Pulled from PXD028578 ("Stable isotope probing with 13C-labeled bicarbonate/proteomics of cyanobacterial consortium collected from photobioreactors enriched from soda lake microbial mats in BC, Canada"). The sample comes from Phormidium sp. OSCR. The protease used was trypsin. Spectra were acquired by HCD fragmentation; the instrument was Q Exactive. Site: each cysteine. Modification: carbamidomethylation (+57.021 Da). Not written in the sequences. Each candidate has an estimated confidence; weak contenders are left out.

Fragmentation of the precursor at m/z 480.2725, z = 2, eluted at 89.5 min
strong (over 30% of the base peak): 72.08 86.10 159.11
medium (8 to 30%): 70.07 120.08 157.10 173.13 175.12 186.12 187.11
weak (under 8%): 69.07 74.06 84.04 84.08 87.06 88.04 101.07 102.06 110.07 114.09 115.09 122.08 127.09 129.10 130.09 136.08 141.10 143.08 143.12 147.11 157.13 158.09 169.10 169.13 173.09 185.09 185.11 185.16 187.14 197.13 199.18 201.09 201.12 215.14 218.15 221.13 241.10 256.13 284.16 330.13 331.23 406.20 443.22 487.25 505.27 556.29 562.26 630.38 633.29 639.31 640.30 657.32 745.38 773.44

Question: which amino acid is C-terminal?
Lysine (K).

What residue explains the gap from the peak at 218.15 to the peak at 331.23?
Gap 113.08: leucine or isoleucine (L/I), residue mass 113.08.

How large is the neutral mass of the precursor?
That works out to 958.530 Da: (m/z − 1.00728) × 2.

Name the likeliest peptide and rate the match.
SVAEEIIAK
Chance of being right: 95%
Close rivals: nothing close

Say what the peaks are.
immonium V: 72.08
immonium E-H2O: 84.04
immonium K-NH3: 84.08
immonium L/I: 86.10
immonium E: 102.06
y1-H2O: 129.10
y1-NH3: 130.09
y1: 147.11
a2: 159.11
b2-H2O: 169.10
int(AE-CO): 173.09
b2: 187.11
int(AE): 201.09
y2-NH3: 201.12
y2: 218.15
int(AEE): 330.13
y3: 331.23
int(AEEI): 443.22
y7: 773.44